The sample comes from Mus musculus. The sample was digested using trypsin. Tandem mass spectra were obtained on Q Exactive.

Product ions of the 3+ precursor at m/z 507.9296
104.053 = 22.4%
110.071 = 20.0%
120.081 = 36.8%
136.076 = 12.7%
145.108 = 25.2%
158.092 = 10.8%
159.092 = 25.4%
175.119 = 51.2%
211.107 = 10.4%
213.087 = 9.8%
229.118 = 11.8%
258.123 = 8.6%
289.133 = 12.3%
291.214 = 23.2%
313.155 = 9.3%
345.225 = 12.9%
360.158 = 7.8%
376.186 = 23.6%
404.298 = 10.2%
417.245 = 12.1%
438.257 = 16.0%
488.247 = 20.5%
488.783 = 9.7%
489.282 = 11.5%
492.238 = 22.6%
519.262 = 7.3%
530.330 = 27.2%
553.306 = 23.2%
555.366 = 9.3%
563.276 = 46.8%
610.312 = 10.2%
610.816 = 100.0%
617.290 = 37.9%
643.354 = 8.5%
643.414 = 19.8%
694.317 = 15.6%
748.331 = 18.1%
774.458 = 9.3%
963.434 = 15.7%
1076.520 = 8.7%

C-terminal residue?
Arginine [R].

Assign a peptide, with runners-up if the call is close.
(+144.10)-EVDEMMIIIER (99%)

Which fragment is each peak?
- immonium M, 104.05
- intact tag, 145.11
- y1-NH3, 158.09
- y1, 175.12
- a2, 345.23
- y3, 417.25
- b3, 488.25
- y4, 530.33
- b4, 617.29
- y5, 643.41
- b5, 748.33
- y6, 774.46

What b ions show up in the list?
b3, b4 and b5.

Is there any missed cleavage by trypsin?
No missed sites.